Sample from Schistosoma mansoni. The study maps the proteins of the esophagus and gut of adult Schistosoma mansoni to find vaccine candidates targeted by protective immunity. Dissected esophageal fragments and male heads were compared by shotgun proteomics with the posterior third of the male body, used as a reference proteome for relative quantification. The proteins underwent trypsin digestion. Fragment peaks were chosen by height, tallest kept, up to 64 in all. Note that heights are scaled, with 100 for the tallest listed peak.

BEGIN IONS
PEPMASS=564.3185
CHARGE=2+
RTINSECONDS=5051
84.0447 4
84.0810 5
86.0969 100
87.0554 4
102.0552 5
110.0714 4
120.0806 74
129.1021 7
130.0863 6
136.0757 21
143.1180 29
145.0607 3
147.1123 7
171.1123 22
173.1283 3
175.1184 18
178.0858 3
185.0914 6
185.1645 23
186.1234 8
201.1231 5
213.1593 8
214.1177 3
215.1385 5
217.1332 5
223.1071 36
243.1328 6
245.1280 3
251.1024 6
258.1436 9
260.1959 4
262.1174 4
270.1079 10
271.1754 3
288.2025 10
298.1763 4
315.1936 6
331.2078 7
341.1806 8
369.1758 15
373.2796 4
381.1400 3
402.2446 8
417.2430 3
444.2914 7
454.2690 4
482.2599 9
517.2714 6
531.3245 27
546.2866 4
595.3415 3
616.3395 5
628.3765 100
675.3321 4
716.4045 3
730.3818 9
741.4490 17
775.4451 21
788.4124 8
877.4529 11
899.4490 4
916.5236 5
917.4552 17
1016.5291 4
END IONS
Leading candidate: SGLEPGDVILK (prob. 0.99)
Modifications: none
Explained intensity: 26%
Bond coverage: 6 of 10
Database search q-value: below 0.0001
Residues whose order the peaks leave open: S1-G2, P5-V8
Identified fragments:
147.1123	y(1)+
260.1959	y(2)+
373.2796	y(3)+
741.4490	y(7)+
145.0607	b(2)+
258.1436	b(3)+
129.1021	y(1)-H2O+
130.0863	y(1)-NH3+
369.1758	b(4)-H2O+
270.1079	int(PGD)
482.2599	int(PGDVI)
595.3415	int(PGDVIL)
84.0447	imm E-H2O
84.0810	imm K-NH3
86.0969	imm L/I
102.0552	imm E
Likely also present: IVELEEELR, charge 2, m/z 565.31; its peaks: y(1)+ 175.1184, b(2)+ 213.1593, y(2)+ 288.2025, y(3)+ 417.2430, y(4)+ 546.2866, y(5)+ 675.3321, y(6)+ 788.4124, y(7)+ 917.4552, y(8)+ 1016.5291